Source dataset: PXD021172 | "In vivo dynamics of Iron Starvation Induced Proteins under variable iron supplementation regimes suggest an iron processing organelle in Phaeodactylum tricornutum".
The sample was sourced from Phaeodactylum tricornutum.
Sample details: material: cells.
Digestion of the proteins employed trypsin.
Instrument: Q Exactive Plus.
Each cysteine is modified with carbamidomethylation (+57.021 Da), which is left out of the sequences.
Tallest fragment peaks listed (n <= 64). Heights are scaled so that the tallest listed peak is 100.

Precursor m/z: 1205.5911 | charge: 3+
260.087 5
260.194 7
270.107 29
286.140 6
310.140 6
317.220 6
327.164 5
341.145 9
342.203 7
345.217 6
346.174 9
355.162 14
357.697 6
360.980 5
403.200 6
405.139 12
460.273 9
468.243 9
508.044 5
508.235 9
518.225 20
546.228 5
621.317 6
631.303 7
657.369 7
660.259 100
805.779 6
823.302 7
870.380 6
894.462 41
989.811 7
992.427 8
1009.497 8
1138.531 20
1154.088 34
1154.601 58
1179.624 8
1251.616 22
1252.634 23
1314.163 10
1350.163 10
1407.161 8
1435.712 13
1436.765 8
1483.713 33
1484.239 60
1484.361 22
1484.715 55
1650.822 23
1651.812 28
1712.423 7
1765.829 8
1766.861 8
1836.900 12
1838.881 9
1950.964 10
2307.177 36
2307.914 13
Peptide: LLDGSYPGDAGFDPLFLADSQALLEDYRDAEIK 0.90
Modified residues: none | Molecular formula: C163H244N38O55 | Monoisotopic mass: 3613.7464 Da | Precursor error: +1.4 ppm | Explained intensity: 39% | Backbone bonds with an ion: 13 of 32 | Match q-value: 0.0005 | Species: Phaeodactylum tricornutum | Observed mass: 3613.751 Da
What each peak is:
894.462 → y7
2307.177 → y20
1154.088 → y20^2
1483.713 → y27^2
270.107 → internal PGD
1651.812 → y14 13C
1650.822 → y14
1251.616 → y10
1138.531 → y9
1435.712 → y12
1836.900 → y16
468.243 → b5-H2O
460.273 → y4
341.145 → internal PGDA
1765.829 → y15
1009.497 → y8
631.303 → b6-H2O
260.194 → y2
342.203 → b3
286.140 → internal LDG
260.087 → internal DGS